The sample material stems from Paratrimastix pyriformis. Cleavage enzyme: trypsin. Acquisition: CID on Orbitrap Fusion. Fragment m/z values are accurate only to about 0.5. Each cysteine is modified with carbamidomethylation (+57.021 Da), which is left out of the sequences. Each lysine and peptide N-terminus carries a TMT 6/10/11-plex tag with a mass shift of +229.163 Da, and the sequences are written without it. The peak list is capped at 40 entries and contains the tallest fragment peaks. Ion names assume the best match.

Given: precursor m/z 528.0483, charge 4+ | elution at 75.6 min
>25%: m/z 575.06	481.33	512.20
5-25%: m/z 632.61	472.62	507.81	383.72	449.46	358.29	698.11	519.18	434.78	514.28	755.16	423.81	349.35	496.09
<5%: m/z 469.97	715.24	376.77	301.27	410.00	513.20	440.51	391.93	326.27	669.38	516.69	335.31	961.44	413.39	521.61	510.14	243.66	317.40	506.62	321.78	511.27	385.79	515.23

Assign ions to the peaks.
669.38 y4
335.31 y4^2
469.97 y6^2
575.06 y8^2
383.72 y8^3
632.61 y9^2
698.11 y10^2
755.16 y11^2
514.28 b2
301.27 b3^2
715.24 b4
423.81 b5^2
496.09 b2-H2O
358.29 b4^2 or y1-H2O
481.33 b6^2 or b10^3
515.23 b2 isotope

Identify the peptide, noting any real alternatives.
1. M[Oxidation]HSNMDPLLRPPVK	99%